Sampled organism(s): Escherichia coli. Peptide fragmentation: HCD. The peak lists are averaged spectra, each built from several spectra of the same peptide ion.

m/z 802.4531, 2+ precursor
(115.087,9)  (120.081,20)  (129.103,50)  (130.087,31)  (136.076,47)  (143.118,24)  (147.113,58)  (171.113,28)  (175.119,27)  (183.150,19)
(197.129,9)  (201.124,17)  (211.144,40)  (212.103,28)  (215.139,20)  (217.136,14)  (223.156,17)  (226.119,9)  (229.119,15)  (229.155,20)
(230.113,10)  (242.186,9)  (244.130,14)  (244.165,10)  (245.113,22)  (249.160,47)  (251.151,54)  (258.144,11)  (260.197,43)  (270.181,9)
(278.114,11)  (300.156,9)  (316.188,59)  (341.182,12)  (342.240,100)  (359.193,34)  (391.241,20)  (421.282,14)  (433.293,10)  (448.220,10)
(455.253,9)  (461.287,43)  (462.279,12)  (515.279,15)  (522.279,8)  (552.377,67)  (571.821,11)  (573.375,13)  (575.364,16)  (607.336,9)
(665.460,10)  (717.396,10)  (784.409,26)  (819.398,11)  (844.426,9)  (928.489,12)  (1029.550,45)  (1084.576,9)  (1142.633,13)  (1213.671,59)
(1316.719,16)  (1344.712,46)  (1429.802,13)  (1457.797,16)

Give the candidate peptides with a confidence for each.
AVVNLNRFDLAMLK (99%)

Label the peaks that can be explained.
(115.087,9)[none]  (120.081,20)[immonium F]  (129.103,50)[y1-H2O]  (130.087,31)[y1-NH3]  (136.076,47)[none]  (143.118,24)[a2]  (147.113,58)[y1]  (171.113,28)[b2]  (175.119,27)[none]  (183.150,19)[none]
(197.129,9)[none]  (201.124,17)[none]  (211.144,40)[none]  (212.103,28)[none]  (215.139,20)[none]  (217.136,14)[none]  (223.156,17)[none]  (226.119,9)[none]  (229.119,15)[none]  (229.155,20)[none]
(230.113,10)[none]  (242.186,9)[a3]  (244.130,14)[none]  (244.165,10)[none]  (245.113,22)[none]  (249.160,47)[none]  (251.151,54)[none]  (258.144,11)[none]  (260.197,43)[y2]  (270.181,9)[b3]
(278.114,11)[none]  (300.156,9)[internal DLA]  (316.188,59)[none]  (341.182,12)[none]  (342.240,100)[none]  (359.193,34)[none]  (391.241,20)[y3]  (421.282,14)[none]  (433.293,10)[none]  (448.220,10)[none]
(455.253,9)[none]  (461.287,43)[none]  (462.279,12)[y4]  (515.279,15)[b9²⁺]  (522.279,8)[none]  (552.377,67)[none]  (571.821,11)[b10²⁺]  (573.375,13)[none]  (575.364,16)[y5]  (607.336,9)[b11²⁺]
(665.460,10)[none]  (717.396,10)[y12²⁺]  (784.409,26)[none]  (819.398,11)[none]  (844.426,9)[none]  (928.489,12)[none]  (1029.550,45)[b9]  (1084.576,9)[none]  (1142.633,13)[b10]  (1213.671,59)[b11]
(1316.719,16)[y11-H2O]  (1344.712,46)[b12]  (1429.802,13)[a13]  (1457.797,16)[b13]